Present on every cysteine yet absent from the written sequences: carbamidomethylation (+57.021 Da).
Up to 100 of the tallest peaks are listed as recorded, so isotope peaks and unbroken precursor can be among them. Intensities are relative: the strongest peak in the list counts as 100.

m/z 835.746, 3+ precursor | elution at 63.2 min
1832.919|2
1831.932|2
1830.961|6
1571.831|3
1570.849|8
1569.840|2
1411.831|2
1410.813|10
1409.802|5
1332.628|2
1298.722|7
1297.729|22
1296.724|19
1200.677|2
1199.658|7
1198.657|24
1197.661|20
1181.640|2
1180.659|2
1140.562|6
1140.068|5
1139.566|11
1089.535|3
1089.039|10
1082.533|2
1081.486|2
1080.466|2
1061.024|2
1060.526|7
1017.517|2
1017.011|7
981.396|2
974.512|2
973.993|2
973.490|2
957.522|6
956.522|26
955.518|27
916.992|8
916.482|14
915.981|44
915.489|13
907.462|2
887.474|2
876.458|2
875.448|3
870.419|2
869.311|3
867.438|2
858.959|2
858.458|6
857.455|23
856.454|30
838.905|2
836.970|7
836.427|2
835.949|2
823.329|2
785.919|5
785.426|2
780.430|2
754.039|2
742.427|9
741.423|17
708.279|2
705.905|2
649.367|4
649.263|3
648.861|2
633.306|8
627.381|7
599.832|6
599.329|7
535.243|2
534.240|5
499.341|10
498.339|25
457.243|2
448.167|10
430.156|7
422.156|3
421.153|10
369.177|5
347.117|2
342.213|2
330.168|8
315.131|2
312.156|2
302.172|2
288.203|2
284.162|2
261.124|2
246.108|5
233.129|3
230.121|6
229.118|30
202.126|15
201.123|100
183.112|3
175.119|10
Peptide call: DITGSSDPYCIVK[GG]VDNEPIIR 99%
Modified residues: a diglycine remnant of ubiquitin on K13; Calculated monoisotopic mass: 2504.2217 Da; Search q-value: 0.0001; Neutral mass: 2504.216 Da
Identified fragments:
  175.12 y(1)
  288.20 y(2)
  498.34 y(4)
  627.38 y(5)
  741.42 y(6)
  856.45 y(7)
  955.52 y(8)
  1197.66 y(9)
  599.33 y(9)(2+)
  1296.72 y(10)
  648.86 y(10)(2+)
  1409.80 y(11)
  1569.84 y(12)
  785.43 y(12)(2+)
  915.49 y(14)(2+)
  229.12 b(2)
  330.17 b(3)
  312.16 b(3)-18
  369.18 b(4)-18
  201.12 a(2)
  302.17 a(3)
  233.13 internal PY-28
  246.11 internal TGS
  261.12 internal PY
  342.21 internal VK[GG]
  347.12 internal GSSD
  421.15 internal PYC
  457.24 internal K[GG]VD
  534.24 internal PYCI
  633.31 internal PYCIV
  875.45 internal PYCIVK[GG]
  202.13 a(2) M+1
  230.12 b(2) M+1
  422.16 internal PYC M+1
  499.34 y(4) M+1
  535.24 internal PYCI M+1
  599.83 y(9)(2+) M+1
  742.43 y(6) M+1
  857.46 y(7) M+1
  858.46 y(7) M+2
  876.46 internal PYCIVK[GG] M+1
  956.52 y(8) M+1
  957.52 y(8) M+2
  1198.66 y(9) M+1
  1199.66 y(9) M+2
  1297.73 y(10) M+1
  1298.72 y(10) M+2

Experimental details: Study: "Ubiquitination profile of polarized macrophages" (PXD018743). Sample source (organism): Mus musculus. Conditions of this sample: material: macrophages; treatment: vehicle (PBS); extract: K-ε-GG ubiquitin remnant peptide enrichment. The proteins underwent trypsin digestion. Mass spectrometer: Q Exactive. Fragmentation method: HCD.